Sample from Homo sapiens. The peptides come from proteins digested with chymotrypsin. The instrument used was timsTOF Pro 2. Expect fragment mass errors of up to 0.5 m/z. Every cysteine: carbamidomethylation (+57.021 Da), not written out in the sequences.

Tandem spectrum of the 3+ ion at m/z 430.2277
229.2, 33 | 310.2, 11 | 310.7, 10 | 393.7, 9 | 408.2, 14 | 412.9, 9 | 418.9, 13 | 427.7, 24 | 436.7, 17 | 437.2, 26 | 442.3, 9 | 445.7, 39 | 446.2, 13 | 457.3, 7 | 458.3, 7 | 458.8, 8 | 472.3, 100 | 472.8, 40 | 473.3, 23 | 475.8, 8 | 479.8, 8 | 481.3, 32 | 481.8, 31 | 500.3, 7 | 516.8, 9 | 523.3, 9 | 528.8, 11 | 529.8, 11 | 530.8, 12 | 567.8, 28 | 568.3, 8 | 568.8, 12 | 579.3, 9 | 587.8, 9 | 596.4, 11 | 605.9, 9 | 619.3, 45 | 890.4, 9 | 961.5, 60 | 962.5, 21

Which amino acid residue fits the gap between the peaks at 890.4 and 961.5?
The gap amounts to 71.1; the matching residue is alanine (A) at residue mass 71.0.

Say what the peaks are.
229.2 y2, 408.2 b3, 619.3 b6, 890.4 b9, 445.7 b9²⁺, 961.5 b10, 481.3 b10²⁺, 530.8 b11²⁺, 579.3 b12²⁺, 436.7 b9-H2O²⁺, 472.3 b10-H2O²⁺, 310.2 b6²⁺ or y3-H2O, 962.5 b10 isotope

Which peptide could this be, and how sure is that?
1. RHNPGGPSSAVPL, very high

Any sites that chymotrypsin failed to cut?
No site was missed.

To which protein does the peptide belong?
Retinol-binding protein 3 (RBP3, P10745), residues 479 to 491.

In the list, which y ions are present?
y2.